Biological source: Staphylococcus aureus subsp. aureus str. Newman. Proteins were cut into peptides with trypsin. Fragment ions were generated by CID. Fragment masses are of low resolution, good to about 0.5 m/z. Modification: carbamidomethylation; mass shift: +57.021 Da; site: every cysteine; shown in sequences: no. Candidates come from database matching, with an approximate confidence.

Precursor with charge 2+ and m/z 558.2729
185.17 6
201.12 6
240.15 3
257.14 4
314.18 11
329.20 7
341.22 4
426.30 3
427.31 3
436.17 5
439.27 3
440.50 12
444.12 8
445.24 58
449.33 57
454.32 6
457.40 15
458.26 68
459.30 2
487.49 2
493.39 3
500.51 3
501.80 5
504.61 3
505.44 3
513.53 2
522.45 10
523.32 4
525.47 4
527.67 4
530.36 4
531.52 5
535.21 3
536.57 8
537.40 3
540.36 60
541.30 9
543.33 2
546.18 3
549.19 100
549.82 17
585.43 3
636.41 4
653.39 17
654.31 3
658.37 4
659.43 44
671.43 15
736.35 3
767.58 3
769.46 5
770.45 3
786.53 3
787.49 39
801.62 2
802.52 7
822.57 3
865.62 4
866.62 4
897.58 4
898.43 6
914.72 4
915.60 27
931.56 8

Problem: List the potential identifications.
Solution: AEQQTIMER(+10.01)
Certainty: firm, 99%

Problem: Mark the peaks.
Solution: [(549.19, "p-H2O²⁺"), (458.26, "y7²⁺"), (540.36, "b5-H2O"), (445.24, "y3"), (449.33, "y7-H2O²⁺"), (659.43, "y5"), (787.49, "y6"), (915.60, "y7"), (653.39, "b6-H2O"), (671.43, "b6"), (457.40, "b4"), (314.18, "y2"), (931.56, "b8"), (329.20, "b3"), (802.52, "b7"), (201.12, "b2"), (185.17, "y1"), (769.46, "y6-H2O"), (530.36, "a5"), (897.58, "y7-H2O"), (439.27, "b4-H2O"), (427.31, "y3-H2O")]

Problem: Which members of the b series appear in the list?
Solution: b2, b3, b4, b6, b7 and b8.

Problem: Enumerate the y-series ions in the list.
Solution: y1, y2, y3, y5, y6 and y7.

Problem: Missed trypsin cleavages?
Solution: No missed sites.